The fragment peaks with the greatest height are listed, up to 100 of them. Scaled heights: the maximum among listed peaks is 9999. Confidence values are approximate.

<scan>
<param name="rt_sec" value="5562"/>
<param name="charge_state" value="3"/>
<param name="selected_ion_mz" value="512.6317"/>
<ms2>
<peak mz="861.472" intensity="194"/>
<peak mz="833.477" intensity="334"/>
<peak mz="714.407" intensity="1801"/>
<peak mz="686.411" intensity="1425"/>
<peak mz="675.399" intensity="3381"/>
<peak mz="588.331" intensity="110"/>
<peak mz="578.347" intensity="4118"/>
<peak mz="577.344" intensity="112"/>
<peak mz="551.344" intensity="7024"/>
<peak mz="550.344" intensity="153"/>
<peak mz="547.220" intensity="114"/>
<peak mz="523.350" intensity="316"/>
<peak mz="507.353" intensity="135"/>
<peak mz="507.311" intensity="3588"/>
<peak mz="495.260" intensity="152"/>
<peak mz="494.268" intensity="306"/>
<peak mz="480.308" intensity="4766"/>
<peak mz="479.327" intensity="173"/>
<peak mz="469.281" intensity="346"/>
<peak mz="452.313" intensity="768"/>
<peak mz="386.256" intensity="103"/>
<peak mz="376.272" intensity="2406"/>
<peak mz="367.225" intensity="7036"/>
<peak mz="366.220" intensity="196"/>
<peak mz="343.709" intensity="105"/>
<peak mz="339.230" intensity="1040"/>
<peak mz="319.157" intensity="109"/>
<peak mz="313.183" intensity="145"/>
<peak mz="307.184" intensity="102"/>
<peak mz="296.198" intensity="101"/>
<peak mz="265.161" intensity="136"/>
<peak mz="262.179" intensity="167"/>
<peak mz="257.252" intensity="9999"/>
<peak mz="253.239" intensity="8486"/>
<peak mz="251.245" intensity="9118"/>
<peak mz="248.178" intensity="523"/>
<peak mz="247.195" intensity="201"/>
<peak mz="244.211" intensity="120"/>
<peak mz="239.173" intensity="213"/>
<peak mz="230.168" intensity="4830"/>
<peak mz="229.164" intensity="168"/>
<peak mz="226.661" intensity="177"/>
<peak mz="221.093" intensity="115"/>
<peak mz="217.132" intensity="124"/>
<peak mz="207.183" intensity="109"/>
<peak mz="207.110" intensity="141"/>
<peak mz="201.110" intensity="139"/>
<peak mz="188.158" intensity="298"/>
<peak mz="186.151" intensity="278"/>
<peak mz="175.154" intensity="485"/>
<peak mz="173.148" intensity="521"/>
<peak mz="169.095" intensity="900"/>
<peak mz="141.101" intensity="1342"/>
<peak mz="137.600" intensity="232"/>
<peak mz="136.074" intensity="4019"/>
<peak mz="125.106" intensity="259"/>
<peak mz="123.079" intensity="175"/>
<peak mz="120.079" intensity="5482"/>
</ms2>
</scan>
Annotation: 376.272 [y1 +K(tmt)], 507.311 [y2 +M], 578.347 [y3 +A], 675.399 [y4 +P], 367.225 [b1 +(tmt)-H], 480.308 [b2 +I], 551.344 [b3 +A], 714.407 [b4 +Y], 861.472 [b5 +F], 339.230 [a1], 452.313 [a2], 523.350 [a3], 686.411 [a4], 833.477 [a5], 141.101 [internal-PA-CO], 169.095 [internal-PA], 120.079 [Imm-F], 136.074 [Imm-Y], 230.168 [intact tag]
Proposed peptide: (tmt)-HIAYFPAMK(tmt) [0.99]
PTMs: a TMT 6/10/11-plex tag on the N-terminus and a TMT 6/10/11-plex tag on K9
Error: -0.2 ppm
Bond coverage: 8 of 8
Cleavage: one end was not made by the enzyme
Order not fixed by the main ion series: none

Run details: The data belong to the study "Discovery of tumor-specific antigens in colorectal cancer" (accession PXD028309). The material is from Homo sapiens. Sample details: material: cells; strain: RKO; clinical group: colorectal carcinoma; extract: MHC class I immunoprecipitation (W6/32); tmt channels: four technical replicates of one cell line (126-129). Digestion: trypsin. Acquisition instrument: Orbitrap Exploris 480.